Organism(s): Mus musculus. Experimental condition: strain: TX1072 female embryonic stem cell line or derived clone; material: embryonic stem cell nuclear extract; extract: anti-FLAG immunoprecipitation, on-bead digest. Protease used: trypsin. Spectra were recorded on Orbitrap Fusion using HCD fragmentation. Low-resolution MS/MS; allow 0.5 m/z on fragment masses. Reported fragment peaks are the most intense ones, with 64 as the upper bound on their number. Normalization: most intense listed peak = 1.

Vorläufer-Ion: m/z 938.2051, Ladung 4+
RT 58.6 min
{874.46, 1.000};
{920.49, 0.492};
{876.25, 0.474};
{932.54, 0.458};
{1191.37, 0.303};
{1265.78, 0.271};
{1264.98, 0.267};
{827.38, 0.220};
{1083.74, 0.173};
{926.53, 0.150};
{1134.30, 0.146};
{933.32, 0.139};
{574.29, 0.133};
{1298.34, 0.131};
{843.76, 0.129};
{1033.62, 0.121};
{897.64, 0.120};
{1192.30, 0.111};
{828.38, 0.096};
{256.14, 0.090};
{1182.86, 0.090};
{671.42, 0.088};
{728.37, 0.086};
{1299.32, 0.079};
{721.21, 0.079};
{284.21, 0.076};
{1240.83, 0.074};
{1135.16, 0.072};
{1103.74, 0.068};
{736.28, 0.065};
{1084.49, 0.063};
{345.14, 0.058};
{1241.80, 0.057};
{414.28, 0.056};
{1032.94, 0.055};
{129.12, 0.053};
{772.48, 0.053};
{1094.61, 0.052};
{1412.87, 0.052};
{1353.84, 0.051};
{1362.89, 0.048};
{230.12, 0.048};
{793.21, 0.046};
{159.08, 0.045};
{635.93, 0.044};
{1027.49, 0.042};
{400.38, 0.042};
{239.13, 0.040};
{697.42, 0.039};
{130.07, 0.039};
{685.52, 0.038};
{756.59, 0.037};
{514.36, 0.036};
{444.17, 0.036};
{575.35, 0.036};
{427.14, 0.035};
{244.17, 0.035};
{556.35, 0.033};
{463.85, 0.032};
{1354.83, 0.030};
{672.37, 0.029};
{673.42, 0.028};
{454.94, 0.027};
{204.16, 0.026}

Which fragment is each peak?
[(129.12, "y1-18"), (204.16, "y2"), (230.12, "b5(2+)"), (414.28, "b9(2+)"), (463.85, "b10(2+)"), (514.36, "b11(2+)"), (574.29, "b6 or y5"), (635.93, "b13(2+)"), (671.42, "y6"), (672.37, "y6 M+1"), (685.52, "b14(2+)"), (728.37, "b8"), (772.48, "y7"), (827.38, "b9"), (828.38, "b9 M+1"), (843.76, "b17(2+)"), (897.64, "y15(2+)"), (920.49, "b19-18(2+)"), (926.53, "b10"), (1027.49, "b11"), (1083.74, "y19(2+)"), (1134.30, "y20(2+)"), (1191.37, "y21(2+)"), (1240.83, "y22(2+)"), (1298.34, "y23(2+)"), (1412.87, "y25(2+)")]

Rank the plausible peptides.
  GGKESDPGVVTQDVNTTTAVLQNENEYMTPVRDGK: firm